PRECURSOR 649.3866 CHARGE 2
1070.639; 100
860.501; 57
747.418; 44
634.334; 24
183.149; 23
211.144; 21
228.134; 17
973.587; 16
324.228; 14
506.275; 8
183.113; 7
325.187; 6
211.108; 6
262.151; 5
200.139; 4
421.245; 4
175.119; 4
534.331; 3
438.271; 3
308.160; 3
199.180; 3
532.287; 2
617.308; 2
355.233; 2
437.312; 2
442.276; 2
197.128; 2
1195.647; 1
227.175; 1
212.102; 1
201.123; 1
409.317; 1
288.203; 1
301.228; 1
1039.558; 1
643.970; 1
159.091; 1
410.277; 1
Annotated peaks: y1 (175.12) | y2 (262.15) | y4 (506.28) | y5 (634.33) | y6 (747.42) | y7 (860.50) | y8 (973.59) | y9 (1070.64) | b2 (228.13) | b3 (325.19) | b4 (438.27) | y5-17 (617.31) | b2-17 (211.11) | b3-17 (308.16) | b4-17 (421.25) | b5-17 (534.33) | a2 (200.14) | a4 (410.28) | int(LS-18) (183.11) | int(PL-28) (183.15) | int(LL-28) (199.18) | int(LS) (201.12) | int(PL) (211.14) | int(NP) (212.10) | int(LL) (227.18) | int(PLL) (324.23) | int(LIQ) (355.23) | int(PLLI) (437.31)
Peptide matches:
  LNPLLIQMLSR (very strong)
Modified residues: none
Molecular formula: C58H104N16O15S
Precursor error: -0.1 ppm
Explained intensity: 96%
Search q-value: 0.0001
Source protein: DNA polymerase subunit gamma-1 (Polg, P54099)
Organism: Mus musculus
Neutral mass: 1296.759 Da

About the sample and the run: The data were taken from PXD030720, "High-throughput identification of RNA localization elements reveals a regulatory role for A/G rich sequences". The analysed material came from Mus musculus. Sample details: material: RNA pull-down eluate from differentiated neuronal cell lysate; extract: desthiobiotinylated RNA affinity purification. Proteins were proteolysed with trypsin. The mass spectrometer used for acquisition was Q Exactive HF. Peaks come from MaxQuant's processed lists, in which most multiply charged fragments are given as 1+.